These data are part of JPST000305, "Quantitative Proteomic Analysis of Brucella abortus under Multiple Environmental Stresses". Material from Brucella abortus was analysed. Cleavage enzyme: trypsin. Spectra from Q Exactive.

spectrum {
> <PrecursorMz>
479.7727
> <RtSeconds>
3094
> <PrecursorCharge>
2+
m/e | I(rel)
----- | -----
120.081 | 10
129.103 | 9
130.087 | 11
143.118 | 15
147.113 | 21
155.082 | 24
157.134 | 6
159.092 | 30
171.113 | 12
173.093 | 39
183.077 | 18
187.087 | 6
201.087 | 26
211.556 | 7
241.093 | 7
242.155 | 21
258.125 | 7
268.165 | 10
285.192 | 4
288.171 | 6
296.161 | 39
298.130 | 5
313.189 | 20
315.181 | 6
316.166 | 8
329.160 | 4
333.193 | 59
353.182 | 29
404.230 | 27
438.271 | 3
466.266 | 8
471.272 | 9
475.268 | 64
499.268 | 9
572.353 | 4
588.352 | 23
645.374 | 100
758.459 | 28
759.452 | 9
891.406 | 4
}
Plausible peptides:
1. EALGLAAWK - 99%
Modifications: none
Explained intensity: 81%
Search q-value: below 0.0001
Source protein: Ancillary SecYEG translocon subunit (BruAb1_0400, Q57EY7)
Residues: 171-179
Protein's organism: Brucella abortus
Observed mass: 957.531 Da
Order taken from the database: E1-A2
Peaks accounted for:
129.103: y1-H2O+
130.087: y1-NH3+
143.118: int. LG-CO
147.113: y1+
159.092: imm W
171.113: int. LG
173.093: a2+
183.077: b2-H2O+
201.087: b2+
258.125: int. AW
296.161: b3-H2O+
313.189: int. GLAA
315.181: y2-H2O+
316.166: y2-NH3+
329.160: int. AAW
333.193: y2+
353.182: b4-H2O+
404.230: y3+
466.266: b5-H2O+
475.268: y4+
588.352: y5+
645.374: y6+
758.459: y7+